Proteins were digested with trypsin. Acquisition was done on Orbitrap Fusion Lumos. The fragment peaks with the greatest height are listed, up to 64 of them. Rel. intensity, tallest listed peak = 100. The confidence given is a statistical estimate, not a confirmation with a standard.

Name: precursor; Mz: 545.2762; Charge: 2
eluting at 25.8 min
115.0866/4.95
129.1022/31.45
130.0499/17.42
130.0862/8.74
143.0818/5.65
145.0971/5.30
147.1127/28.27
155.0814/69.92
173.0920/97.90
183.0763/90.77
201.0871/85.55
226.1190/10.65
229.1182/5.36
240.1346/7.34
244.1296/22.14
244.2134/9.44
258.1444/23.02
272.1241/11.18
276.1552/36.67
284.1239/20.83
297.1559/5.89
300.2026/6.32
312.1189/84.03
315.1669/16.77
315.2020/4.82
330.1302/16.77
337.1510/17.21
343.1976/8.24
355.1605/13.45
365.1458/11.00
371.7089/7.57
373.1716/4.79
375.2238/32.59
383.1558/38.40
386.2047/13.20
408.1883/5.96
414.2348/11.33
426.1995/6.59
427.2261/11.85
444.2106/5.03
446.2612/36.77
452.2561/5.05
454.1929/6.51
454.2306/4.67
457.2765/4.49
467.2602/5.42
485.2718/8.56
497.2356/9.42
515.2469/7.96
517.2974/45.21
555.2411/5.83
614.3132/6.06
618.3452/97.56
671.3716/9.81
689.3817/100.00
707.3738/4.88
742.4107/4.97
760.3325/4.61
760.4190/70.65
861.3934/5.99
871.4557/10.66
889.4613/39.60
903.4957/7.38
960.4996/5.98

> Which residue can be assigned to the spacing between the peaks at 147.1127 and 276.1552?
Difference 129.0425, in line with glutamate (E) (residue mass 129.0426).

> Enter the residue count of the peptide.
It has 11 residues.

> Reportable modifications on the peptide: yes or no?
No, none.

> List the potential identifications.
EAEAATAAVEK (confidence 99%)

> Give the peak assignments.
115.0866  int(AA-CO)
129.1022  y1-H2O
130.0862  y1-NH3
143.0818  int(AA)
147.1127  y1
173.0920  a2
183.0763  b2-H2O
201.0871  b2
226.1190  int(AAT-H2O)
229.1182  int(VE)
244.1296  int(AAT)
258.1444  y2-H2O
272.1241  int(AEA)
276.1552  y2
312.1189  b3-H2O
315.1669  int(AATA)
330.1302  b3
343.1976  int(TAAV)
371.7089  y8-H2O^2+
373.1716  int(EAAT)
375.2238  y3
383.1558  b4-H2O
446.2612  y4
454.1929  b5-H2O
517.2974  y5
555.2411  b6-H2O
618.3452  y6
671.3716  y7-H2O
689.3817  y7
742.4107  y8-H2O
760.4190  y8
871.4557  y9-H2O
889.4613  y9
960.4996  y10

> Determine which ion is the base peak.
It is y7 at m/z 689.3817: the last 7 residues (ATAAVEK), charge 1+.

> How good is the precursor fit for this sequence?
Referenced to the computed m/z of 545.2748, the error is +2.6 ppm.